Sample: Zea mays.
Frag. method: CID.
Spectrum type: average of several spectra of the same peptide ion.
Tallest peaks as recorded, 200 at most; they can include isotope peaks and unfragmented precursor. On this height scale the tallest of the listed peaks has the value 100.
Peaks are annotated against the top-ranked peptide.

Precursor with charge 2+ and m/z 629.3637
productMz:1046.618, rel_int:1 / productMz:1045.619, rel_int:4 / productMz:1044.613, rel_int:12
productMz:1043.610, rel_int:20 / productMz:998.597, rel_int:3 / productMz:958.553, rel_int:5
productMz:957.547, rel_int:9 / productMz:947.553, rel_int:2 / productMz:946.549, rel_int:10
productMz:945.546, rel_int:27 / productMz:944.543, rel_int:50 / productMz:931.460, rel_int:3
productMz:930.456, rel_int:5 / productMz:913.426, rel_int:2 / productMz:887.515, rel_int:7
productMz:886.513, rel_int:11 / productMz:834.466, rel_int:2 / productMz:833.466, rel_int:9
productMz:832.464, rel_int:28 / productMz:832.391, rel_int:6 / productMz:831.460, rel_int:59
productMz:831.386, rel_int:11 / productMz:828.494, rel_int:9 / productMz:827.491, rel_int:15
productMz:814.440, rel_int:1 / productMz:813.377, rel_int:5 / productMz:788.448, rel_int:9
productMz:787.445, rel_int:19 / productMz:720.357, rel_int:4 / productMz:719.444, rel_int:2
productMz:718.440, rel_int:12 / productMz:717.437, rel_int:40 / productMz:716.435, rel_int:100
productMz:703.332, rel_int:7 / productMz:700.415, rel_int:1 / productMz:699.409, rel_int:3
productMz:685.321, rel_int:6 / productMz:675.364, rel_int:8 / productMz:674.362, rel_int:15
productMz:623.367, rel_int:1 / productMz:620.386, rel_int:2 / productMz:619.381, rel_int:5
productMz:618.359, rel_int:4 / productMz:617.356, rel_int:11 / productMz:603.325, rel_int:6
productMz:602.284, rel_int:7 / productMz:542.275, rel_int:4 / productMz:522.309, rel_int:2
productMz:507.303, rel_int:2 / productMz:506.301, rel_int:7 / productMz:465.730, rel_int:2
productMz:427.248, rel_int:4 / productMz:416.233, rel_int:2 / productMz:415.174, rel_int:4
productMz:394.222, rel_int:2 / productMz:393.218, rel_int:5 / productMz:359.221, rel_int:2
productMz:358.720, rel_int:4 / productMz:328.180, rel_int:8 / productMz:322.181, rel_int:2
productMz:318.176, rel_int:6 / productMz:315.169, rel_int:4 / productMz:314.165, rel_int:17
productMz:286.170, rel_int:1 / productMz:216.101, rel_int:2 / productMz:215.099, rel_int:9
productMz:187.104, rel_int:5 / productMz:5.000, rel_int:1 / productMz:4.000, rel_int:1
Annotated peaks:
187.104	a2
215.099	b2
216.101	b2 M+1
286.170	a3
314.165	b3
315.169	b3 M+1
322.181	y2
328.180	int(VLD)
358.720	y6 2+
359.221	y6 2+ M+1
393.218	y3
394.222	y3 M+1
416.233	y7 2+
427.248	b4
506.301	y4
507.303	y4 M+1
522.309	y9 2+
542.275	b5
619.381	y5
620.386	y5 M+1
699.409	y6-NH3
700.415	y6-NH3 M+1
716.435	y6
717.437	y6 M+1
718.440	y6 M+2
719.444	y6 M+3
814.440	y7-NH3
831.460	y7
832.464	y7 M+1
833.466	y7 M+2
834.466	y7 M+3
944.543	y8
945.546	y8 M+1
946.549	y8 M+2
947.553	y8 M+3
1043.610	y9
1044.613	y9 M+1
1045.619	y9 M+2
1046.618	y9 M+3
Best candidate: DVVLDPLLAFR
Certainty: 99%
Modifications: none; Elemental formula: C59H96N14O16; Theoretical neutral mass: 1256.7129 Da; Intensity explained: 70%